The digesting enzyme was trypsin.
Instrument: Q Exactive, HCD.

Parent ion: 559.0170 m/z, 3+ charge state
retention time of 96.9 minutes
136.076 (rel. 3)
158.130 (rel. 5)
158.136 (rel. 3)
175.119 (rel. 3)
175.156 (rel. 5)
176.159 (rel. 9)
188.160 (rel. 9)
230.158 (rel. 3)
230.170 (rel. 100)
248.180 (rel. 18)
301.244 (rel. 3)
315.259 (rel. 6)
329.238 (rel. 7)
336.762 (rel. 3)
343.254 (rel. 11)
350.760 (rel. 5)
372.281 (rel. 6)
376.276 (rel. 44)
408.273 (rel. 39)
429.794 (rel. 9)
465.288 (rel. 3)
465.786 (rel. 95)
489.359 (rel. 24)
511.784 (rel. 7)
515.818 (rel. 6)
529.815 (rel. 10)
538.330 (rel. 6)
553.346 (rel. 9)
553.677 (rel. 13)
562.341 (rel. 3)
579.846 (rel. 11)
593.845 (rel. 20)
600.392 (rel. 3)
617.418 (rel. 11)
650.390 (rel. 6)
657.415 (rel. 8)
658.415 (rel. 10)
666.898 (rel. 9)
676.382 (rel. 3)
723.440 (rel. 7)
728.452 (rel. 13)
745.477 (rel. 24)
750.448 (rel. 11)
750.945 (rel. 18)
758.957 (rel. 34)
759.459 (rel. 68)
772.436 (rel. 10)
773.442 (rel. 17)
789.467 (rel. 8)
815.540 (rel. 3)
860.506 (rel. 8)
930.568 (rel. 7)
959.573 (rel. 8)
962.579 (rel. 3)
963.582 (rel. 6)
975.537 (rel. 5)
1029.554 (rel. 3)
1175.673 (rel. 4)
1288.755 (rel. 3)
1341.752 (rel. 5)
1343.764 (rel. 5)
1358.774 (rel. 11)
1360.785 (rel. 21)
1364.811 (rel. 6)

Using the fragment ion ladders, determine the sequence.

The precursor sits at m/z 559.0170 with charge 3+, so the neutral mass is 1674.029 Da.

y ions, from the C-terminus, starting at water plus a proton (19.018):
y1 376.276: +357.258 = K(+229.16)
y2 489.359: +113.083 = L/I
y3 617.418: +128.059 = Q
y4 745.477: +128.059 = Q
y5 860.506: +115.029 = D
y6 975.537: +115.031 = D
Between the last y ion and the whole peptide (MH+): 699.50 = maybe K(+229.16) + L/I, after taking off the terminal +229.16; order not shown

b ions read from the N-terminal end; the starting point is a proton (1.007):
b1 343.254: +342.247 = L/I with the terminal +229.16
b3 815.540: +472.286 = maybe D + K(+229.16); order not shown
b4 930.568: +115.028 = D

Given the precursor mass, the b ion at 343.254 and the y ion at 975.537 break bonds that are 357.25 apart: K(+229.16)

The assignment is (tmt)-IK(tmt)DDQQLK(tmt), and calculation gives its mass as 1674.028 Da. The masses do not tell L from I, so that choice is not read from the ladders.

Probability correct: 0.99
Ions assigned: y1 at 376.276, y2 at 489.359, y3 at 617.418, y4 at 745.477, y5 at 860.506, y6 at 975.537, y7++ at 666.898, b1 at 343.254, b2++ at 350.760, b3 at 815.540, b3++ at 408.273, b4 at 930.568, b4++ at 465.786, b5++ at 529.815, b6++ at 593.845, b7++ at 650.390, y3-NH3 at 600.392, y4-NH3 at 728.452, a1 at 315.259, p-NH3+++ at 553.346, whole tag at 230.170, p-NH3+++ iso1 at 553.677